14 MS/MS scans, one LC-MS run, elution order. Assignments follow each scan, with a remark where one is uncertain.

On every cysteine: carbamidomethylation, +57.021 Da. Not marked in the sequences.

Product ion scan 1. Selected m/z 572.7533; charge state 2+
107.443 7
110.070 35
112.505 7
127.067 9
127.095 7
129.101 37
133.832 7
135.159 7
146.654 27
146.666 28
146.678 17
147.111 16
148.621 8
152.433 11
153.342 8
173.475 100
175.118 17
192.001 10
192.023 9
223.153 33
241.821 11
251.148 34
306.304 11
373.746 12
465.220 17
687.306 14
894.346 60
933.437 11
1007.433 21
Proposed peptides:
- HLCENGVCR | 0.60
Fragment matches: 175.118 y_1 | 894.346 y_7 | 1007.433 y_8 | 251.148 b_2 | 223.153 a_2 | 110.070 Imm-H

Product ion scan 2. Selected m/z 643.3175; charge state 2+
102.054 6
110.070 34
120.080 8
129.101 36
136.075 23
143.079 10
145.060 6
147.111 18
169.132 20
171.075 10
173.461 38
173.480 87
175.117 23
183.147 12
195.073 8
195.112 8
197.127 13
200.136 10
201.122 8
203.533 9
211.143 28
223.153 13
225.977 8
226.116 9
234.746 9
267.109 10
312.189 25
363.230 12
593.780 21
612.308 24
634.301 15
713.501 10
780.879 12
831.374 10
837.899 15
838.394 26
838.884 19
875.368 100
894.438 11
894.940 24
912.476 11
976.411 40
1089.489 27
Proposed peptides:
- VPLTPEEESER | 0.90
Share of listed intensity explained: 33%
From protein: Chromosomal D1-like protein (ROHU_010679, A0A498LPJ1)
Taxon: Labeo rohita
Fragment matches: 175.117 y_1 | 875.368 y_7 | 976.411 y_8 | 1089.489 y_9 | 593.780 y_10++ | 197.127 b_2 | 169.132 a_2 | 634.301 precursor-H2O++ | 312.189 internal PLT | 102.054 Imm-E

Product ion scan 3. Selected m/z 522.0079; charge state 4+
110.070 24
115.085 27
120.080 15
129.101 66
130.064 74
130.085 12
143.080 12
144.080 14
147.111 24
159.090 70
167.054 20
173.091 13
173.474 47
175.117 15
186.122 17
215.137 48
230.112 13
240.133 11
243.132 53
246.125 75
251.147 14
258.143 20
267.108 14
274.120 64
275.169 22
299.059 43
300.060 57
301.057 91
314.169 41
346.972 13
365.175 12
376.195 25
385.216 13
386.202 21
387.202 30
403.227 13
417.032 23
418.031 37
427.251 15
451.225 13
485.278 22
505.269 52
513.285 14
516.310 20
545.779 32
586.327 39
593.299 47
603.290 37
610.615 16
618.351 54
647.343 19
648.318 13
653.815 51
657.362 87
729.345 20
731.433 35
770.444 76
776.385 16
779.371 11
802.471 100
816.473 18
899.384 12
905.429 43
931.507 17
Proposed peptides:
- AAIHEAWTDGKEEMLQQK | 0.99
Share of listed intensity explained: 31%
From protein: Alpha-actinin-1 (H4Q32_009431, A0ABQ8M520)
Taxon: Labeo rohita
Fragment matches: 147.111 y_1 | 275.169 y_2 | 403.227 y_3 | 516.310 y_4 | 647.343 y_5 | 776.385 y_6 | 905.429 y_7 | 545.779 y_9++ | 603.290 y_10++ | 653.815 y_11++ | 610.615 y_15+++ | 648.318 y_16+++ | 143.080 b_2 | 593.299 b_6 | 779.371 b_7 | 129.101 y_1-H2O | 130.085 y_1-NH3 | 258.143 y_2-NH3 | 385.216 y_3-H2O | 386.202 y_3-NH3 | 115.085 a_2 | 451.225 internal AIHE | 110.070 Imm-H | 159.090 Imm-W

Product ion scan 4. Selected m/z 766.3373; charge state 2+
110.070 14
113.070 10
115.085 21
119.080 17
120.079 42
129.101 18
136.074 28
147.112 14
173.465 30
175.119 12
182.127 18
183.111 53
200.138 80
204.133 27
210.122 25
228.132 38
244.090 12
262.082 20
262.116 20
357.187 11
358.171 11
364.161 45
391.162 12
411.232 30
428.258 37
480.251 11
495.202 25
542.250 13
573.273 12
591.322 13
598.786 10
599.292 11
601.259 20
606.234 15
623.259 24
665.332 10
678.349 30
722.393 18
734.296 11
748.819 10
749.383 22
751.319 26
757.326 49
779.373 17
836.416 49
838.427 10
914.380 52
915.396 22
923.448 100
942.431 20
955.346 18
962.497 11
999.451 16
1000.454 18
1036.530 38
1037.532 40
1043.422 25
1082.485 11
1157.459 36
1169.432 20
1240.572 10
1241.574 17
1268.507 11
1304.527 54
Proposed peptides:
- QVFNEYQQMCGK | 0.99
Share of listed intensity explained: 45%
From protein: Annexin (H4Q32_016257, A0ABQ8M5R4)
Taxon: Labeo rohita
Fragment matches: 147.112 y_1 | 204.133 y_2 | 364.161 y_3 | 495.202 y_4 | 623.259 y_5 | 751.319 y_6 | 914.380 y_7 | 1043.422 y_8 | 1157.459 y_9 | 1304.527 y_10 | 228.132 b_2 | 129.101 y_1-H2O | 606.234 y_5-NH3 | 734.296 y_6-NH3 | 210.122 b_2-H2O | 357.187 b_3-H2O | 358.171 b_3-NH3 | 601.259 b_5-NH3 | 200.138 a_2 | 757.326 precursor-H2O++ | 244.090 internal NE | 262.116 internal FN | 120.079 Imm-F | 136.074 Imm-Y

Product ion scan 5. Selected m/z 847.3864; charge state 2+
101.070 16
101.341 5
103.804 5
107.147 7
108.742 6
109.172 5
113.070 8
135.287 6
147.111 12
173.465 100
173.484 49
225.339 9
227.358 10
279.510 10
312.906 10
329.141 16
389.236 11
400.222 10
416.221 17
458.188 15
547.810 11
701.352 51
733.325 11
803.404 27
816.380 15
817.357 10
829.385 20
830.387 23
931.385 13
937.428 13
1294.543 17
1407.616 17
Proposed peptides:
- ASQLDTFDDPSTPSGR | 0.90
Share of listed intensity explained: 24%
From protein: Hook-like protein (ROHU_036611, A0A498MXJ8)
Taxon: Labeo rohita
Fragment matches: 416.221 y_4 | 701.352 y_7 | 816.380 y_8 | 1294.543 y_12 | 1407.616 y_13 | 101.070 Imm-Q

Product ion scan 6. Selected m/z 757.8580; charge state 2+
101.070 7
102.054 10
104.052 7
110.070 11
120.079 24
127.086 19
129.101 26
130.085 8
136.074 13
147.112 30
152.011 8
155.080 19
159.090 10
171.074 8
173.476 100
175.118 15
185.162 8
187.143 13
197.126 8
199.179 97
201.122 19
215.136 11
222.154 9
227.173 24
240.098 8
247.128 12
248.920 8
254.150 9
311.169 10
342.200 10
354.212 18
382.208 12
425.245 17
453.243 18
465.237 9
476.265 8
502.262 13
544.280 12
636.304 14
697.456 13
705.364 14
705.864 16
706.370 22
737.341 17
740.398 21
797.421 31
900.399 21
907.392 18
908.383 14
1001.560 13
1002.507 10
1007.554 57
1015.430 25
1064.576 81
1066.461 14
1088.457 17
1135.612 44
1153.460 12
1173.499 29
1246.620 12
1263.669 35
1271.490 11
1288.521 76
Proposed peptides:
- TIERDYTSLCEK | 0.80
Fragment matches: 147.112 y_1 | 636.304 y_5 | 737.341 y_6 | 900.399 y_7 | 1015.430 y_8 | 215.136 b_2 | 129.101 y_1-H2O | 130.085 y_1-NH3 | 197.126 b_2-H2O | 187.143 a_2 | 102.054 Imm-E | 136.074 Imm-Y

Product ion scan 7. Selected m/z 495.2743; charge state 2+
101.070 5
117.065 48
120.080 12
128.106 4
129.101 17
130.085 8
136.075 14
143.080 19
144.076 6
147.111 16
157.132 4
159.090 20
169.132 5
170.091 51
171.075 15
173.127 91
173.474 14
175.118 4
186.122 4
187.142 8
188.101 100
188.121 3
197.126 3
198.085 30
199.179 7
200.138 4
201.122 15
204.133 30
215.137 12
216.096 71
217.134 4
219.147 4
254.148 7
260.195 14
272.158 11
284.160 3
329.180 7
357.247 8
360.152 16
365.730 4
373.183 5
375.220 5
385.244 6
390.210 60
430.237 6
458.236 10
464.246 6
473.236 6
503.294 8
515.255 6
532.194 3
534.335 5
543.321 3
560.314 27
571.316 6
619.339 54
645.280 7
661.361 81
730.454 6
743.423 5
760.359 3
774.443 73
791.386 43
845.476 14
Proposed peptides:
- QSITGKEAR | 0.50
Fragment matches: 175.118 y_1 | 503.294 y_4 | 560.314 y_5 | 661.361 y_6 | 774.443 y_7 | 216.096 b_2 | 329.180 b_3 | 198.085 b_2-H2O | 101.070 a_1 | 188.101 a_2 | 254.148 internal ITG-H2O | 272.158 internal ITG

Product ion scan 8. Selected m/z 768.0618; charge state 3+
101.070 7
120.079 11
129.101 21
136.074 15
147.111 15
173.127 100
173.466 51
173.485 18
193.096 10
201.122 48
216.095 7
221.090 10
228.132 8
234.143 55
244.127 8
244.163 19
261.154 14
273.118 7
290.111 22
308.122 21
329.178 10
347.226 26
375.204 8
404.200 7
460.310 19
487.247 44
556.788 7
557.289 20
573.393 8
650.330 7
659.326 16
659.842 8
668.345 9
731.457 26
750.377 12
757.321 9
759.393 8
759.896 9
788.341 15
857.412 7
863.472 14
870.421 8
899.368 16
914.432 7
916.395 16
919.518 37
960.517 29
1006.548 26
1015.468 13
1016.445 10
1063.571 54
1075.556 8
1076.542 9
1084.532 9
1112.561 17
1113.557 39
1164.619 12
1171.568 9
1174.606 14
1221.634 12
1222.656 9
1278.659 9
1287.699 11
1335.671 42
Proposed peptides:
- SIQVGQHLPDVLVQEGDPENK | 0.99
Share of listed intensity explained: 35%
Fragment matches: 147.111 y_1 | 261.154 y_2 | 487.247 y_4 | 244.127 y_4++ | 788.341 y_7 | 916.395 y_8 | 1015.468 y_9 | 201.122 b_2 | 329.178 b_3 | 750.377 b_7 | 863.472 b_8 | 960.517 b_9 | 1075.556 b_10 | 1174.606 b_11 | 1287.699 b_12 | 129.101 y_1-H2O | 899.368 y_8-NH3 | 173.127 a_2 | 101.070 Imm-Q

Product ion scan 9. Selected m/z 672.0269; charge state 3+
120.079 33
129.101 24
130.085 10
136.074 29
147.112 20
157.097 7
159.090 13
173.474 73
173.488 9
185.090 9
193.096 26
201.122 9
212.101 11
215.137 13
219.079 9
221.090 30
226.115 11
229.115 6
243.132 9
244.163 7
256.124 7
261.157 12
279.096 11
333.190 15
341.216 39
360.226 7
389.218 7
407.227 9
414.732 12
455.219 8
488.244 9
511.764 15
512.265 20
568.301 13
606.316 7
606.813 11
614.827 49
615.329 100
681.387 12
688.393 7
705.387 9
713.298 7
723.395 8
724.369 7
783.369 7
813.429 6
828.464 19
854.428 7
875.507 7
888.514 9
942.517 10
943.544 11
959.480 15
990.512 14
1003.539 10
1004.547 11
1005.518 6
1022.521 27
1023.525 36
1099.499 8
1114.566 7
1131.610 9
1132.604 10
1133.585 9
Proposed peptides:
- SPAAQLLYDLNPDFKPPK | 0.99
Share of listed intensity explained: 28%
Fragment matches: 147.112 y_1 | 244.163 y_2 | 341.216 y_3 | 828.464 y_7 | 414.732 y_7++ | 942.517 y_8 | 185.090 b_2 | 256.124 b_3 | 455.219 b_5 | 568.301 b_6 | 681.387 b_7 | 959.480 b_9 | 129.101 y_1-H2O | 130.085 y_1-NH3 | 157.097 a_2 | 488.244 internal PDFK | 120.079 Imm-F | 136.074 Imm-Y

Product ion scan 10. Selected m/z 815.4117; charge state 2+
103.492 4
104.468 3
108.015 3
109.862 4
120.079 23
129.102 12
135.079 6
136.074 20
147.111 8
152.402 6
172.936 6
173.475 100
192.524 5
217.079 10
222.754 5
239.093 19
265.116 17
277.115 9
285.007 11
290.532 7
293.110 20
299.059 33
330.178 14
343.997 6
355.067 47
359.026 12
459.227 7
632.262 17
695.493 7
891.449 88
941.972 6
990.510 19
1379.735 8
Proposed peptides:
- YEFSLVPGQSFDIK | 0.75
Fragment matches: 147.111 y_1 | 891.449 y_8 | 990.510 y_9 | 293.110 b_2 | 129.102 y_1-H2O | 265.116 a_2 | 120.079 Imm-F | 136.074 Imm-Y

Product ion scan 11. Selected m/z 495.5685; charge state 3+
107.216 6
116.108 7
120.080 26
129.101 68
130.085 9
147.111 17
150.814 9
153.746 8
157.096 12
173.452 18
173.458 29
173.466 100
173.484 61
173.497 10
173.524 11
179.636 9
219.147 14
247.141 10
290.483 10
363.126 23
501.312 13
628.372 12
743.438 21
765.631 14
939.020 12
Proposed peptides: no confident match

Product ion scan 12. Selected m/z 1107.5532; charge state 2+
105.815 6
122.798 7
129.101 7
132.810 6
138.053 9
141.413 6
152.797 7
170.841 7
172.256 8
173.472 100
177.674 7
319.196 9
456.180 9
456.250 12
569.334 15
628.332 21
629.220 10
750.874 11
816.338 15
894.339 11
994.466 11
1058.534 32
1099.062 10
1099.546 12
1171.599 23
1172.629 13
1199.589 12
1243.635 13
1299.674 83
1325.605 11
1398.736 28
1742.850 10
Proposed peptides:
- AVGNMDDLVGALSSLSDLHATK | 0.90
Share of listed intensity explained: 37%
From protein: Hemoglobin subunit alpha-like protein (ROHU_017593, A0A498NG19)
Taxon: Labeo rohita
Fragment matches: 319.196 y_3 | 456.250 y_4 | 569.334 y_5 | 1058.534 y_10 | 1299.674 y_13 | 1398.736 y_14 | 816.338 b_8 | 129.101 y_1-H2O

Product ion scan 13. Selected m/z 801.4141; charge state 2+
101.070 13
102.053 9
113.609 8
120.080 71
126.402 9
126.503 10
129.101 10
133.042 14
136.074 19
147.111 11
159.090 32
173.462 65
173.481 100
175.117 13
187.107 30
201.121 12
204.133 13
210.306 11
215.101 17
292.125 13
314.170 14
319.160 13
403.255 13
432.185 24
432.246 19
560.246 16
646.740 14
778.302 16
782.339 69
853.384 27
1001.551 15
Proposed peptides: no reliable match

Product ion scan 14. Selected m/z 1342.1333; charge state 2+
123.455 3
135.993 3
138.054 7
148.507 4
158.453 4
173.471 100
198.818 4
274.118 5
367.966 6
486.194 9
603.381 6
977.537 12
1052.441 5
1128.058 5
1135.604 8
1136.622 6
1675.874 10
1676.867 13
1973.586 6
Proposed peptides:
- GFCASPSWDPVTGWGTPNYPVFLK | 0.60
Fragment matches: 603.381 y_5 | 977.537 y_8 | 1135.604 y_10 | 1675.874 y_15 | 1676.867 y_15 isotope

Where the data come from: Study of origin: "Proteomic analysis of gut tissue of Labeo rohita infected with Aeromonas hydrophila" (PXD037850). Sample: Labeo rohita. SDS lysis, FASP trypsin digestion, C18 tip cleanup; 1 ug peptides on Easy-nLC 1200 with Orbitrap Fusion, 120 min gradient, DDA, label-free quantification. Sample conditions: material: intestine tissue; treatment: vehicle (PBS injection); time: 48 hours post infection. Digestion protease: trypsin. Instrument used: Orbitrap Fusion. Fragmentation used: HCD.